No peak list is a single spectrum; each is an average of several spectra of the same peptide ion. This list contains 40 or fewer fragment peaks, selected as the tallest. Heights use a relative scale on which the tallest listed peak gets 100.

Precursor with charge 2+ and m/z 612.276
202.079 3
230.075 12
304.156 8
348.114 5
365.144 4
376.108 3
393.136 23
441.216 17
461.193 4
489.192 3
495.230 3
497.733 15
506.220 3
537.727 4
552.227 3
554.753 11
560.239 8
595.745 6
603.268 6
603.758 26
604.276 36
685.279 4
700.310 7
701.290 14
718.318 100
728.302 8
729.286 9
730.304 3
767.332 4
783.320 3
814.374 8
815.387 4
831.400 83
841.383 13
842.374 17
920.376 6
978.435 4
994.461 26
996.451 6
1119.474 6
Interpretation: DNYLNYHER
Estimated confidence: 99%
Molecular formula: C53H74N16O18 | Calculated mass: 1222.5367 Da | Share of listed intensity explained: 80% | Bond coverage: 7 of 8
Annotation: a2 202.079; b2 230.075; y2 304.156; a3 365.144; b3-NH3 376.108; b3 393.136; y3 441.216; b4-NH3 489.192; y7^2 497.733; b4 506.220; y8^2 554.753; precursor-H2O^2 603.268; precursor-NH3^2 603.758; y4 604.276; y5-H2O 700.310; y5-NH3 701.290; y5 718.318; b6 783.320; y6-NH3 814.374; y6-NH3 isotope 815.387; y6 831.400; b7 920.376; y7 994.461

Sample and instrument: Sample source (organism): Zea mays. Fragmentation type: CID.